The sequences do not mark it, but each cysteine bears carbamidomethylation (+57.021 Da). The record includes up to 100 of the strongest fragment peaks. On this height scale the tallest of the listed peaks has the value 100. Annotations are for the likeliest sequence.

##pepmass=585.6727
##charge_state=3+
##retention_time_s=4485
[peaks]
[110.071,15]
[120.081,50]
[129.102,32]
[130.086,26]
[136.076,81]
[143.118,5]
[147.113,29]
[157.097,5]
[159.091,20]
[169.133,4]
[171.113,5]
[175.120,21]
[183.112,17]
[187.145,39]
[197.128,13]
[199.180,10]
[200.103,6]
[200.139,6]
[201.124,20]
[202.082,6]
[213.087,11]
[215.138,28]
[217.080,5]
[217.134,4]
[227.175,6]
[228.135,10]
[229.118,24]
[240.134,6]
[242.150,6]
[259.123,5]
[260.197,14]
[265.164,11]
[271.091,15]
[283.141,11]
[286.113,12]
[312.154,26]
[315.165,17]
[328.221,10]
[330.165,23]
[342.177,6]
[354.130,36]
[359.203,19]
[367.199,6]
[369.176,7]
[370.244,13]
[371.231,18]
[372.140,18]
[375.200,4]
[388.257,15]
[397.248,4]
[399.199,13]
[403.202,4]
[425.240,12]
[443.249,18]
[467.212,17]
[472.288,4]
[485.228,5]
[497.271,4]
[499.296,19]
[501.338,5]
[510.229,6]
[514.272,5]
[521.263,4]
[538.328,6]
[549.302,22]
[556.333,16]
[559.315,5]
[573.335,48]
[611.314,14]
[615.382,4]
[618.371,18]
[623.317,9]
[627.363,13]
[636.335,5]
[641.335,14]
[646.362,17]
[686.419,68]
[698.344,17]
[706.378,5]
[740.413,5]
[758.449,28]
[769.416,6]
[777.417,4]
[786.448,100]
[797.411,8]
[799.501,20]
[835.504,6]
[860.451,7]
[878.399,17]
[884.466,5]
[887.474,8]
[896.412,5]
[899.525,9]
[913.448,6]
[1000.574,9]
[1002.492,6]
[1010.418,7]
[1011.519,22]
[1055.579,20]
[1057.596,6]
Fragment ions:
147.113,y1
260.197,y2
388.257,y3
501.338,y4
615.382,y5
786.448,y7
899.525,y8
1000.574,y9
229.118,b2
330.165,b3
443.249,b4
556.333,b5
129.102,y1-H2O
130.086,y1-NH3
370.244,y3-H2O
371.231,y3-NH3
769.416,y7-NH3
312.154,b3-H2O
425.240,b4-H2O
538.328,b5-H2O
201.124,a2
286.113,internal-GNN
328.221,internal-TLL
342.177,internal-NNI
399.199,internal-LGNN
Proposed sequence: LDTLLAQTLGNNIQIK
Estimated confidence: high
Mods: none | Elemental formula: C77H135N21O25 | Precursor mass error: +1.4 ppm | Bond coverage: 12 of 15 | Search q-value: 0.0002 | Protein: Uncharacterized protein LOC725439 (LOC725439, A0A7M7IGK5) | Residues: 13-28 | Order not fixed by the main ion series: L1-D2, A6-Q7, G10-N11

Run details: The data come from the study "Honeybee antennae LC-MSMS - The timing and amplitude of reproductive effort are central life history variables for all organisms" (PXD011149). Sample organism: Apis mellifera. Protein cleavage by trypsin. Acquisition instrument: Q Exactive.